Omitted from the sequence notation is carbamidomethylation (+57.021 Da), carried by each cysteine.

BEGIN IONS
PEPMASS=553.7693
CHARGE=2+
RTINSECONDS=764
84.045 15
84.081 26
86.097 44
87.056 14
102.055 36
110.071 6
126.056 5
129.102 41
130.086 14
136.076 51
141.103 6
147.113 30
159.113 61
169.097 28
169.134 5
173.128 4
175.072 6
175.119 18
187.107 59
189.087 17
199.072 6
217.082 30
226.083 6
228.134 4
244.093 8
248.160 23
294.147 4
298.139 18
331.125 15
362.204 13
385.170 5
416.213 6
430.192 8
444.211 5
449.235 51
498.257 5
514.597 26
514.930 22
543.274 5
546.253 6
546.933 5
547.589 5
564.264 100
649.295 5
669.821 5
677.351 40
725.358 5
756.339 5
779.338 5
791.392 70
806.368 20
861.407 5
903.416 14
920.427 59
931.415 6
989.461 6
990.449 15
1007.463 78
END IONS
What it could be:
1) VSENIDSNTK [near certain]
PTMs: none
Chemical formula: C44H75N13O20
Calculated mass: 1105.5251 Da
Backbone bonds with an ion: 9 of 9
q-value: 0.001
From protein: ER membrane protein complex subunit 7 beta-sandwich domain-containing protein (NEZAVI_LOCUS11381, A0A9P0MTC1)
Species: Nezara viridula
Measured neutral mass: 1105.524 Da
Fragment matches: 84.045 (imm E-H2O), 84.081 (imm K-NH3), 86.097 (imm L/I), 87.056 (imm N), 102.055 (imm E), 129.102 (y1-H2O), 130.086 (y1-NH3), 147.113 (y1), 159.113 (a2), 169.097 (b2-H2O), 187.107 (b2), 189.087 (internal SE-CO), 199.072 (internal SE-H2O), 217.082 (internal SE), 226.083 (internal EN-H2O), 228.134 (internal NI), 244.093 (internal EN), 248.160 (y2), 298.139 (b3-H2O), 331.125 (internal SEN), 362.204 (y3), 430.192 (b4), 444.211 (internal SENI), 449.235 (y4), 543.274 (b5), 546.253 (y5-H2O), 564.264 (y5), 677.351 (y6), 791.392 (y7), 903.416 (y8-NH3), 920.427 (y8), 989.461 (y9-H2O), 1007.463 (y9)

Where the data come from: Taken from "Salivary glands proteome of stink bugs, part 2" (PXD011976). The origin of the sample is Nezara viridula. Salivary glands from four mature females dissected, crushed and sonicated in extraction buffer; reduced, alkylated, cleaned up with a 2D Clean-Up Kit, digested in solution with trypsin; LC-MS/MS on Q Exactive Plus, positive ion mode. Sample details: material: salivary glands; sex and stage: mature female; extract: soluble protein extract, trypsin digest. Proteins were digested with trypsin. Instrument: Q Exactive Plus.